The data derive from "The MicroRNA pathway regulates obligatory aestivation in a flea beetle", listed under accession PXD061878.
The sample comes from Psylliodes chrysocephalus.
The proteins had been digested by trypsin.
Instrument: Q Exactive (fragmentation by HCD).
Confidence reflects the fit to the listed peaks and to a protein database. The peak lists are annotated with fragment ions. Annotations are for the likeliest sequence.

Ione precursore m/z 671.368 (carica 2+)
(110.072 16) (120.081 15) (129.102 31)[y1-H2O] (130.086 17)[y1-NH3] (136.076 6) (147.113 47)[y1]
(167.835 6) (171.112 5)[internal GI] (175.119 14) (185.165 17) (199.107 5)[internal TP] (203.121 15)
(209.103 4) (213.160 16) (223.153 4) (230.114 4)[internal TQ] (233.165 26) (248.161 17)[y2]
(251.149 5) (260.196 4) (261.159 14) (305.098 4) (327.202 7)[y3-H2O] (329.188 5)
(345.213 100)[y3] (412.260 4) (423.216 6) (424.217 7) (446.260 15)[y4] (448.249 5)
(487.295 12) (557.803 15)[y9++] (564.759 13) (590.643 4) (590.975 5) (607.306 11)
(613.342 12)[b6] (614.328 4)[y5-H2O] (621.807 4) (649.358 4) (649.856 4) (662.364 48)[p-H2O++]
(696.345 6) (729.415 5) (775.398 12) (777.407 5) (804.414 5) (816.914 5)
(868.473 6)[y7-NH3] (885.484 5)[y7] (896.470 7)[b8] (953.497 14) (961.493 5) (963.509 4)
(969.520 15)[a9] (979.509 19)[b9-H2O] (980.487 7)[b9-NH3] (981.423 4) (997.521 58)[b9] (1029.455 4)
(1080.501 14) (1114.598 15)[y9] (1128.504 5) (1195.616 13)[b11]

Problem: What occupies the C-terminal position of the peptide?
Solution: Lysine [K].

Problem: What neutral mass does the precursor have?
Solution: Neutral mass: 1340.721 Da; formula: (m/z − 1.00728) × 2.

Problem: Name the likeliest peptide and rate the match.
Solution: GGITQRPWTPTK
Certainty: almost certain, 99%
Lower-ranked matches: none

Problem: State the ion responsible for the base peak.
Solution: At m/z 345.213 the ion is y3, which denotes the last 3 residues (PTK), charge 1+.